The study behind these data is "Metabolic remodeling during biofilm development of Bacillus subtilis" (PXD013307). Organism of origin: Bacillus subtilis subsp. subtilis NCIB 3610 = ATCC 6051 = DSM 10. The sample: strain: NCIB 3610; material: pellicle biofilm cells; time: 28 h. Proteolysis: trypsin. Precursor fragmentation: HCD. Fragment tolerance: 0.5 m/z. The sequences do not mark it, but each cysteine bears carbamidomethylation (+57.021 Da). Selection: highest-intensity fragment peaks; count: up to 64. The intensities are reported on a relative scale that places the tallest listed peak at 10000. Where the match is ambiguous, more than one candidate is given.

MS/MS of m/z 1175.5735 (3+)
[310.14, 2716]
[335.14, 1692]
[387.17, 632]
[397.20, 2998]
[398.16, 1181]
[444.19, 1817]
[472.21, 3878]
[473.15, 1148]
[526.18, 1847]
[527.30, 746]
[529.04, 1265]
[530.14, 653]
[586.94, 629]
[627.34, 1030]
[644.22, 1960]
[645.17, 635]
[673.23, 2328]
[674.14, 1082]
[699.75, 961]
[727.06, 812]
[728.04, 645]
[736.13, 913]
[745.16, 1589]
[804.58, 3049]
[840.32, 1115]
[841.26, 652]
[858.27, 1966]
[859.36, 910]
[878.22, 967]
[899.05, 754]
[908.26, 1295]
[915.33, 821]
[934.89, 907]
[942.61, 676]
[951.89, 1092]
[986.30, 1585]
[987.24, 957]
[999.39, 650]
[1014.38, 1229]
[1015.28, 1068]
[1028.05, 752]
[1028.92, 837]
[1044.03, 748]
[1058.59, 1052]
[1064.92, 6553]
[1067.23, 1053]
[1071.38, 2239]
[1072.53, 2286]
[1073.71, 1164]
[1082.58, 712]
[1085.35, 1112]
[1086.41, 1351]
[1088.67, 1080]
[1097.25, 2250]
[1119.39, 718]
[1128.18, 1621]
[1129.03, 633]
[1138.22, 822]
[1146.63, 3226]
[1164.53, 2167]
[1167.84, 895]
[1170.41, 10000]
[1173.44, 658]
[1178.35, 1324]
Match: NGYHGDTIGAVSVGSIELFHHVYGPLMFESYK
Chance of being right: 0.98
Mods: none; Chemical formula: C162H234N40O47S; Matched intensity: 41%; Cleavages seen: 17 of 31; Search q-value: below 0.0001; From protein: L-Lysine--8-amino-7-oxononanoate transaminase (bioK, P53555); Protein's organism: Bacillus subtilis; Precursor neutral mass: 3523.699 Da; Stretches of unproven order: N1-Y3, V13-H20, H21-Y23, P25-M27, Y31-K32
Fragment annotation:
  310.14 y2
  397.20 y3
  526.18 y4
  673.23 y5
  1014.38 y8
  1071.38 y9
  335.14 b3
  472.21 b4
  529.04 b5
  644.22 b6
  745.16 b7
  858.27 b8
  915.33 b9
  986.30 b10
  1085.35 b11
  586.94 b12++
  1028.05 b20++
  840.32 b8-H2O
  804.58 y13++ or y6
  473.15 b4 M+1
  527.30 y4 M+1
  645.17 b6 M+1
  674.14 y5 M+1
  859.36 b8 M+1
  987.24 b10 M+1